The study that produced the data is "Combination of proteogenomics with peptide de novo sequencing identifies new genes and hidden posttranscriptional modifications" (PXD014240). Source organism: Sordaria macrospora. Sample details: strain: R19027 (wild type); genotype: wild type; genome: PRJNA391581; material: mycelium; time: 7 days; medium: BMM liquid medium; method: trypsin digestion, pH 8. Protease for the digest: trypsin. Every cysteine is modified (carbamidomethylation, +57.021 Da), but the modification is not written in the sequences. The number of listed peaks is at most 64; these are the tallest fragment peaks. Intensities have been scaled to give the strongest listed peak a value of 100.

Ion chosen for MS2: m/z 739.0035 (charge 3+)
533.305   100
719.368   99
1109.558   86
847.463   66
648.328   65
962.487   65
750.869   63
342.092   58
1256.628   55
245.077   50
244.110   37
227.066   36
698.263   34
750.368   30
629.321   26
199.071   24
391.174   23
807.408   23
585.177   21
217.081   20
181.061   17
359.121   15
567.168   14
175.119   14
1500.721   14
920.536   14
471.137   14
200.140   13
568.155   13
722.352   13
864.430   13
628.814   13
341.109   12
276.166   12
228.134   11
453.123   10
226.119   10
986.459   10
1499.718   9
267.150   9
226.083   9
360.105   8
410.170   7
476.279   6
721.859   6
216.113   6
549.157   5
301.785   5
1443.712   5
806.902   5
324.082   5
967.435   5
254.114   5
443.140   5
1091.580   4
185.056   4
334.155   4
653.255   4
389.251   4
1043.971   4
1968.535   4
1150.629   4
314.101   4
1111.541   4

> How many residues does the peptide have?
The peptide is 19 residues long.

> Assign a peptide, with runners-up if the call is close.
  EDDENLGWFFDKADGSITR: 99%

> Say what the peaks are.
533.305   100 [y5+]
719.368   99 [y7+]
1109.558   86 [y10+]
847.463   66 [y8+]
648.328   65 [y6+]
962.487   65 [y9+]
750.869   63 [?]
342.092   58 [b3-H2O+]
1256.628   55 [y11+]
245.077   50 [b2+]
244.110   37 [internal GW]
227.066   36 [b2-H2O+]
698.263   34 [b6-H2O+]
750.368   30 [y13++]
629.321   26 [?]
199.071   24 [?]
391.174   23 [internal GWF]
807.408   23 [?]
585.177   21 [b5-H2O+]
217.081   20 [a2+]
181.061   17 [?]
359.121   15 [internal DEN]
567.168   14 [?]
175.119   14 [y1+]
1500.721   14 [y13+ isotope]
920.536   14 [?]
471.137   14 [b4-H2O+]
200.140   13 [internal KA]
568.155   13 [?]
722.352   13 [?]
864.430   13 [?]
628.814   13 [y11++]
341.109   12 [internal DEN-H2O]
276.166   12 [y2+]
228.134   11 [internal NL]
453.123   10 [?]
226.119   10 [?]
986.459   10 [?]
1499.718   9 [y13+]
267.150   9 [?]
226.083   9 [?]
360.105   8 [b3+]
410.170   7 [internal FFD]
476.279   6 [y4+]
721.859   6 [y12++]
216.113   6 [internal GW-CO]
549.157   5 [?]
301.785   5 [?]
1443.712   5 [?]
806.902   5 [y14++]
324.082   5 [?]
967.435   5 [?]
254.114   5 [?]
443.140   5 [?]
1091.580   4 [?]
185.056   4 [?]
334.155   4 [internal WF]
653.255   4 [?]
389.251   4 [y3+]
1043.971   4 [?]
1968.535   4 [?]
1150.629   4 [?]
314.101   4 [?]
1111.541   4 [?]